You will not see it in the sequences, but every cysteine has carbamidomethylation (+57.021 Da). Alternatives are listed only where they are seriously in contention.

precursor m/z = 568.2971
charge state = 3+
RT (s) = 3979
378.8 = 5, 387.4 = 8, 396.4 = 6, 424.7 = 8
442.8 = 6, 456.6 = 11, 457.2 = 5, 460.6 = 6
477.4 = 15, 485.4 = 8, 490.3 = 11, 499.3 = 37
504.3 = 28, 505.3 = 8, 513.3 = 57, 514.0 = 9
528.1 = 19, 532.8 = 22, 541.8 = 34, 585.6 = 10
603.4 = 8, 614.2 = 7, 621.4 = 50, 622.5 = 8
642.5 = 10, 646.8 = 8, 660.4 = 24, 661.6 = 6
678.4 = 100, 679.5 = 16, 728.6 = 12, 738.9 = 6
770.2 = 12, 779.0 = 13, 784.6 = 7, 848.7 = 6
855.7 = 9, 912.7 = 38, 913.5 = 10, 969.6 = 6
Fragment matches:
mz,ion
387.4,y8-H2O++
396.4,y8++
424.7,y9++
457.2,b9++
477.4,y4
513.3,b10++
541.8,b11++
603.4,y6-H2O
614.2,b13++
621.4,y6
622.5,y6 iso1
678.4,y7
679.5,y7 iso1
728.6,b15++
770.2,b16-H2O++
779.0,b16++
784.6,b7
848.7,y9
855.7,b8
912.7,b9
913.5,b9 iso1
Assignment: ALHFDSIAGLGGSTQTK (0.99)
Chemical formula: C74H119N21O25 | Bonds covered: 8 of 16 | Protein's organism: Gallus gallus | Order not shown by the fragments: A1-I7, G12-S13, T14-Q15

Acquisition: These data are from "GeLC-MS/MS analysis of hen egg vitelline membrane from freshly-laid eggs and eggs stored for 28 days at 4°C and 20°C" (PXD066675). The specimen is from Gallus gallus. The study asks how the proteome of the hen egg vitelline membrane changes during 28 days of egg storage at 4 °C and at 20 °C. Membranes from freshly laid eggs and from stored eggs were pooled (six pools of four eggs per condition) and analysed by label-free GeLC-MS/MS in technical triplicate. Recorded for this sample: strain: Lohmann Tradition laying hens; material: egg vitelline membrane; time: 28 days storage; treatment: storage at 4 °C. Digestion: trypsin. The data come from LTQ Orbitrap Velos. Fragments were measured at unit resolution, so match them within 0.5 m/z.